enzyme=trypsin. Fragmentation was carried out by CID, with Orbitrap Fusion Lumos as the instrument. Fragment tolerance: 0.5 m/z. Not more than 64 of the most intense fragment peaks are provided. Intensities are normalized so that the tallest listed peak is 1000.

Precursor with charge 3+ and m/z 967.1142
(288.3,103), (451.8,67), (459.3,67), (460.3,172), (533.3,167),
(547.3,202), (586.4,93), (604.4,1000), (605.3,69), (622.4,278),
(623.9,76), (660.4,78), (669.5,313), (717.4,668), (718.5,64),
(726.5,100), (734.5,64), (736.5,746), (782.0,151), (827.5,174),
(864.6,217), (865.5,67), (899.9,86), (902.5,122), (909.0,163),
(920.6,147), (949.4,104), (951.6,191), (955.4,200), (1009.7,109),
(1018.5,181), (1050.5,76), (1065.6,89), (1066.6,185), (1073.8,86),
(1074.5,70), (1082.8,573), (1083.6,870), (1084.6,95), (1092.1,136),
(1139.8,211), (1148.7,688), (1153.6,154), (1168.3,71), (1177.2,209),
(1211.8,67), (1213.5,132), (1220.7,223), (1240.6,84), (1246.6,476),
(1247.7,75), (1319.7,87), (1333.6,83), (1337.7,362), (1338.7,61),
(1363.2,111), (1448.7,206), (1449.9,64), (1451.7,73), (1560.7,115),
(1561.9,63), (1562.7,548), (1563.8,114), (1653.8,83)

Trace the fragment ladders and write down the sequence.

The uncharged mass of the precursor at m/z 967.1142 (3+) is 2898.321 Da.

We read the y series from the C-terminus, starting from water plus a proton (19.018):
y2 288.3: +269.3 = a mass that would fit L/I + R
y4 460.3: +172.0 = a mass that would fit A + T, or D + G
y5 547.3: +87.0 = S
y6 604.4: +57.1 = G
y7 717.4: +113.0 = L/I
y8 864.6: +147.2 = F
y9 951.6: +87.0 = S
y10 1066.6: +115.0 = D
y11 1153.6: +87.0 = S
y12 1240.6: +87.0 = S
y13 1337.7: +97.1 = P
y14 1451.7: +114.0 = N
y16 1653.8: +202.1 = a mass that would fit A + M, or D + S, or T + T
How far from the last y ion to MH+? 1245.5 = an unresolved gap

For the b series, read from the N-terminus and start from a proton (1.007):
b? 459.3: +458.3 = a mass that would fit D + N, or Q + T, after taking off the terminal +229.16
b? 622.4: +163.1 = Y
b? 736.5: +114.1 = N
b? 920.6: +184.1 = a mass that would fit A + L/I, or P + S
b? 1083.6: +163.0 = Y
b? 1246.6: +163.0 = Y
b? 1333.6: +87.0 = S
b? 1448.7: +115.1 = D
b? 1562.7: +114.0 = N

These singly charged ions give only part of the sequence: [gap 458.3]YN[gap 184.1]YYSDNPSSDSFLGS[gap 172.0][gap 269.3]. Read L as L or I.

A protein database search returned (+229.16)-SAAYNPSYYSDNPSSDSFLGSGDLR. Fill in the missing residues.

- (+229.16)-SAA: calculated 458.269, observed 458.3
- PS: calculated 184.085, observed 184.1
- GD: calculated 172.048, observed 172.0
- LR: calculated 269.185, observed 269.3
Peptide mass: 2898.315 Da (calculated).

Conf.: 99%
Peaks accounted for: {"y2": 288.3, "y4": 460.3, "y5": 547.3, "y6": 604.4, "y7": 717.4, "y8": 864.6, "y9": 951.6, "y10": 1066.6, "y11": 1153.6, "y12": 1240.6, "y13": 1337.7, "y13++": 669.5, "y14": 1451.7, "y14++": 726.5, "y16": 1653.8, "y16++": 827.5, "y20++": 1082.8, "b3": 459.3, "b4": 622.4, "b5": 736.5, "b7": 920.6, "b8": 1083.6, "b9": 1246.6, "b9++": 623.9, "b10": 1333.6, "b11": 1448.7, "b12": 1562.7, "b12++": 782.0, "b17++": 1018.5, "b18++": 1092.1, "b19++": 1148.7, "b20++": 1177.2, "b21++": 1220.7, "b24++": 1363.2, "y6-H2O": 586.4, "y13-H2O": 1319.7, "y13-H2O++": 660.4, "y17-H2O++": 899.9, "b7-H2O": 902.5, "b8-H2O": 1065.6, "b17-H2O++": 1009.7, "b20-H2O++": 1168.3, "b21-H2O++": 1211.8, "y21++ or b19-H2O++": 1139.8, "y6 isotope": 605.3, "y8 isotope": 865.5, "b8 isotope": 1084.6, "y13 isotope": 1338.7, "b12 isotope": 1563.8}